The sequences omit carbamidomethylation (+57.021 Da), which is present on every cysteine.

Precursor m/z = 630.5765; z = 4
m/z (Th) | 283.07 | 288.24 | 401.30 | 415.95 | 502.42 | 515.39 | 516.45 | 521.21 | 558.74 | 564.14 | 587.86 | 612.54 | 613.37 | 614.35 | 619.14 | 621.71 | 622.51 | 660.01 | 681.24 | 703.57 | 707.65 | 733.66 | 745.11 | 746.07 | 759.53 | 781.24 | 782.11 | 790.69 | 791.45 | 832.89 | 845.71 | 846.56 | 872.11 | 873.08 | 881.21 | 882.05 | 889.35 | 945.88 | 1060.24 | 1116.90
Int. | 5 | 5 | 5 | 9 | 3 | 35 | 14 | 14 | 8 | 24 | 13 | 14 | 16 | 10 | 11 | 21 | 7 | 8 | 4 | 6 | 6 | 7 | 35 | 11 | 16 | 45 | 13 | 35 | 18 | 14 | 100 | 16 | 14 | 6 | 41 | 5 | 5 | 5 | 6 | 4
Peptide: LQNHLIQLREDEAEAEDNLLR
Estimated confidence: confident, 99%
Modifications: none | Intensity explained: 63% | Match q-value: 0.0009 | Species: Staphylococcus aureus | Stretches of unproven order: L1-D11, E12-A13, E16-D17, L20-R21
Fragment ions:
| m/z | ion |
|---|---|
| 288.24 | y2 |
| 401.30 | y3 |
| 515.39 | y4 |
| 759.53 | y6 |
| 681.24 | b11++ |
| 781.24 | b13++ |
| 521.21 | b13+++ |
| 845.71 | b14++ |
| 564.14 | b14+++ |
| 881.21 | b15++ |
| 587.86 | b15+++ |
| 1060.24 | b18++ |
| 613.37 | y5-NH3 |
| 872.11 | b15-H2O++ |
| 415.95 | y7++ or b10+++ |
| 745.11 | b19+++ or b12++ |
| 516.45 | y4 isotope |

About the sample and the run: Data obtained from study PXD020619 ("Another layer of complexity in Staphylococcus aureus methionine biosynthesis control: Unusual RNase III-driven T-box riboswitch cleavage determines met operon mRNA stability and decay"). The analysed material came from Staphylococcus aureus subsp. aureus str. Newman. Recorded for this sample: strain: Newman; material: cells; medium: chemically defined medium without methionine; treatment: methionine addition after methionine deprivation; dose: 10 mM methionine. Enzyme used for proteolysis: trypsin. Expect fragment mass errors of up to 0.5 m/z.